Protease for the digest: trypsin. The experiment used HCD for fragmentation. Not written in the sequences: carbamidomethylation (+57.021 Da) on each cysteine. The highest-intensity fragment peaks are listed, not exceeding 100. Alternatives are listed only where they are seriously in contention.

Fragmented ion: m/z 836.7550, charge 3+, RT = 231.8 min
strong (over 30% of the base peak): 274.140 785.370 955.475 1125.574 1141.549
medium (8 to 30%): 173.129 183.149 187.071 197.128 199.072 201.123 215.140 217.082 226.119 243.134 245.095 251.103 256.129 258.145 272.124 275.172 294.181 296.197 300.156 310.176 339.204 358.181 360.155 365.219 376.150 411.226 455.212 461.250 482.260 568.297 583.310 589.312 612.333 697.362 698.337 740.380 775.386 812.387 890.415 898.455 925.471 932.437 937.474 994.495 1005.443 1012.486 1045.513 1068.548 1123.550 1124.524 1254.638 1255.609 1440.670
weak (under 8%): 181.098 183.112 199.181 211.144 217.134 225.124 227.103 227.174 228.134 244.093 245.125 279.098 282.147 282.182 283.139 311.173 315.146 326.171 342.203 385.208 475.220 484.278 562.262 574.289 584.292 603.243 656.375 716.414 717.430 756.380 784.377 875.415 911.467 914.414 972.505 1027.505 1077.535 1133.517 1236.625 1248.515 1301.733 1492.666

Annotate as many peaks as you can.
955.475	y9
274.140	internal TAT
785.370	y7
1141.549	b10
1125.574	y11
925.471	b8
358.181	b3
898.455	y8
243.134	internal EL
411.226	y3
812.387	b7
583.310	y5
698.337	y6
310.176	y2
300.156	internal LEG
994.495	b9-H2O
199.072	internal SE-H2O
1254.638	b11
1123.550	b10-H2O
245.095	b2
173.129	internal LS-CO
187.071	internal EG
215.140	internal EL-CO
937.474	y9-H2O
217.082	internal SE
294.181	b3-CH4SO
1012.486	b9
1440.670	b13
201.123	internal LS
482.260	y4
455.212	internal PELD
258.145	internal GLS
568.297	internal PELDL
183.149	internal PI-CO
697.362	b6
1068.548	y10
256.129	internal TAT-H2O
228.134	internal GLG
1236.625	b11-H2O
342.203	internal LDL
1027.505	y19++
183.112	internal LS-H2O
211.144	internal PI
227.103	internal PE
225.124	internal EL-H2O
282.147	internal LEG-H2O
181.098	b2-CH4SO

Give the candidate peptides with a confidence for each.
1) M[Oxidation]PIPELDLSELEGLGLSDTATYK - 0.99